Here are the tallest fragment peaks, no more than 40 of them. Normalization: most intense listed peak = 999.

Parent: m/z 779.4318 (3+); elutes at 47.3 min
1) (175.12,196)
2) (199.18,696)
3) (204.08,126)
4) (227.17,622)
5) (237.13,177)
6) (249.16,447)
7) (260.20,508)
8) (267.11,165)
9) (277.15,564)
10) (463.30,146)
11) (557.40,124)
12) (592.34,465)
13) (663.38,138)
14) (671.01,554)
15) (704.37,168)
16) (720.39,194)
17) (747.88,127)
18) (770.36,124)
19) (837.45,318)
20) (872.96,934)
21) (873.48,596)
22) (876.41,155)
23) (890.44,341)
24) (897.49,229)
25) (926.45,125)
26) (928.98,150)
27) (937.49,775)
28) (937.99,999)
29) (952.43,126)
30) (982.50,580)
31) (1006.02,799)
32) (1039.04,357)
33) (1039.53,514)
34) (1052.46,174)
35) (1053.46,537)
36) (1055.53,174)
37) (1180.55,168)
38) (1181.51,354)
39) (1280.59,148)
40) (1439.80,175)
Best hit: IIVHEAYAPAQSNRNDIALIK - good
Modifications: none
Theoretical neutral mass: 2335.2648 Da
Precursor error: +3.7 ppm
Matched intensity: 70%
Backbone bonds with an ion: 9 of 20
Protein's organism: Nasonia vitripennis
Identified fragments: a2 (199.18); b2 (227.17); VH internal (237.13); y2 (260.20); HE internal (267.11); b4 (463.30); y5 (557.40); b5 (592.34); b6 (663.38); y18³⁺ (671.01); y13²⁺ (720.39); y15²⁺ (837.45); y16²⁺ (872.96); b16²⁺ (890.44); b8 (897.49); y17-NH3²⁺ (928.98); y17²⁺ (937.49); b17-H2O²⁺ (937.99); b18²⁺ (982.50); y18²⁺ (1006.02); b19²⁺ (1039.04); b19²⁺ isotope (1039.53); y13 (1439.80)

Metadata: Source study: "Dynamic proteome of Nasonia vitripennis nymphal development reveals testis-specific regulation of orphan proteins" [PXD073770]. Species: Nasonia vitripennis. Peptides were produced with trypsin as the protease. Analysis was carried out on Q Exactive HF.